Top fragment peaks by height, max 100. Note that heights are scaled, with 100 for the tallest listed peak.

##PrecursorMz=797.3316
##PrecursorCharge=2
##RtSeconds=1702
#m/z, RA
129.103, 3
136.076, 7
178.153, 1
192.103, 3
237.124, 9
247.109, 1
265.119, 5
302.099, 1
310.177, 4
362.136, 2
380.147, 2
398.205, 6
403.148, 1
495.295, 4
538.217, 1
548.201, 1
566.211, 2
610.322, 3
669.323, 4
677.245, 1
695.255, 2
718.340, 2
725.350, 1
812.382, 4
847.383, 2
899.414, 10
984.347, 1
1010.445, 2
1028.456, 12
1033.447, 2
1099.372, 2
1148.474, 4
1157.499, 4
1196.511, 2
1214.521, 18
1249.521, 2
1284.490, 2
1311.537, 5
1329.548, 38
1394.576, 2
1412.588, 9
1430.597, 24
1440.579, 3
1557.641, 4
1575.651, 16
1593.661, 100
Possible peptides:
* YTDGEESSDDGKKY	99%
Formula: C66H96N16O30
Calculated monoisotopic mass: 1592.6478 Da
Mass error: +0.5 ppm
Cleavages seen: 12 of 13
Protein: Cilia- and flagella-associated protein 97 (CFAP97, Q9P2B7)
Precursor neutral mass: 1592.649 Da
Order not fixed by the main ion series: G11-K12
Assignments:
ion	m/z
p	1593.661
y12	1329.548
y13	1430.597
y11	1214.521
y9	1028.456
y8	899.414
a2	237.124
b13	1412.588
Imm-Y	136.076
b2	265.119
y12-H2O	1311.537
y4	495.295
y2	310.177
y10	1157.499
y7	812.382
y5	610.322
b3-H2O	362.136
b10	1099.372
b12	1284.490
b3	380.147
y9-H2O	1010.445
y11-H2O	1196.511
b5	566.211
b6	695.255
b13-H2O	1394.576
y6	725.350
b5-H2O	548.201
b9	984.347
a5	538.217
b2-H2O	247.109
int TDGE	403.148
b6-H2O	677.245
int DGE	302.099

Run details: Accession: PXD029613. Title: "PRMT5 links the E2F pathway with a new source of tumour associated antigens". Sample from Homo sapiens. HLA class I complexes immunoprecipitated with W6/32 antibody, eluted with acetic acid, peptides separated on ProSwift RP-1S into two pooled fractions (even/odd), label-free, Orbitrap Fusion Lumos. Prep note: protease digestion skipped. Spectrometer: Orbitrap Fusion Lumos.